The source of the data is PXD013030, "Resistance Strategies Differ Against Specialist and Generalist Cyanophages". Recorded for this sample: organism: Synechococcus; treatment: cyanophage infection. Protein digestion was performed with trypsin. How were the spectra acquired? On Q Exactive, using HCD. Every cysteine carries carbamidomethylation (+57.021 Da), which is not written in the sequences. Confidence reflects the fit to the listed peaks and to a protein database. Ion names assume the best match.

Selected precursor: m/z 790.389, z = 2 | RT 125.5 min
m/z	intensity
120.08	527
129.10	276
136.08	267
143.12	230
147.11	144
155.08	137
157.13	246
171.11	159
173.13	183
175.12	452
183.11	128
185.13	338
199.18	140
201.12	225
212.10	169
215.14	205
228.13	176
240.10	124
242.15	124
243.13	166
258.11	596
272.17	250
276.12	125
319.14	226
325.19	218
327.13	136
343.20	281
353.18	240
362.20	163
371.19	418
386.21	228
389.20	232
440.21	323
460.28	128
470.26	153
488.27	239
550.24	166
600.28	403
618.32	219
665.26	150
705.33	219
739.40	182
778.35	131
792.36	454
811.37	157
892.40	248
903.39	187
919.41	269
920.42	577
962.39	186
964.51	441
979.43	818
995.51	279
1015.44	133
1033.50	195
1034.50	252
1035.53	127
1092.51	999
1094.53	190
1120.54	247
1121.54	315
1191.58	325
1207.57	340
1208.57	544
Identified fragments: {"175.12": "y1", "258.11": "b3-H2O", "276.12": "b3", "371.19": "b4-H2O", "389.20": "b4", "460.28": "a5", "470.26": "b5-H2O", "488.27": "b5", "550.24": "y4", "665.26": "y5", "778.35": "y6", "892.40": "y7", "962.39": "y8-NH3", "979.43": "y8", "1092.51": "y9", "1191.58": "y10"}
Match: TSSLVISNLDNTCR
P(correct): 99%
Share of listed intensity explained: 31%
Bond coverage: 9 of 13
Order not fixed by the main ion series: T1-S3, N11-C13
Apparently also in the isolation window: EAGLSSIQSGFDNPR, 2+, precursor 789.38. Ions: y2 272.17, y3 386.21, y6 705.33, y7 792.36, y8 920.42, y10 1120.54, y11 1207.57